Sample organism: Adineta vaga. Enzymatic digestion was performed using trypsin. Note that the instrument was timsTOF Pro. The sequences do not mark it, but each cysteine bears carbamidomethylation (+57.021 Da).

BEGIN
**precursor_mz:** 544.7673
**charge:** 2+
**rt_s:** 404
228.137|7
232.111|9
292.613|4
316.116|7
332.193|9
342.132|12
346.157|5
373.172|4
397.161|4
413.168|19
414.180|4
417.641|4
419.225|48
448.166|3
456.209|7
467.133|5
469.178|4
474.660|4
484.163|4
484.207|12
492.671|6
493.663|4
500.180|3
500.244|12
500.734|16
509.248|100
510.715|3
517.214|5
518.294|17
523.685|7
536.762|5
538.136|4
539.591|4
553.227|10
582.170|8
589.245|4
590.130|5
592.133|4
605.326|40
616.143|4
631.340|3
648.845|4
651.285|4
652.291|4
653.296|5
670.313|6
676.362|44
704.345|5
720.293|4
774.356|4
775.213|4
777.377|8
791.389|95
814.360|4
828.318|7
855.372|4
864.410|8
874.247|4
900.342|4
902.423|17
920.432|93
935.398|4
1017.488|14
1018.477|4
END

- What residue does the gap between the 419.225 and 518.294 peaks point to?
  With a residue mass of 99.068, valine (V) matches the gap of 99.069.

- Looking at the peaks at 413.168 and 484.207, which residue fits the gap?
  A gap of 71.039 fits alanine (A), residue mass 71.037.

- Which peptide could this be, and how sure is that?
  - APEDASVSQGK (confidence 0.99)

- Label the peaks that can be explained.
  316.116 -> internal EDA; 332.193 -> y3; 342.132 -> internal PED; 373.172 -> internal DASV; 413.168 -> b4; 419.225 -> y4; 456.209 -> a5; 484.207 -> b5; 500.244 -> y10-H2O 2+; 500.734 -> y10-NH3 2+; 509.248 -> y10 2+; 518.294 -> y5; 553.227 -> b6-H2O; 605.326 -> y6; 652.291 -> b7-H2O; 676.362 -> y7; 791.389 -> y8; 902.423 -> y9-H2O; 920.432 -> y9; 1017.488 -> y10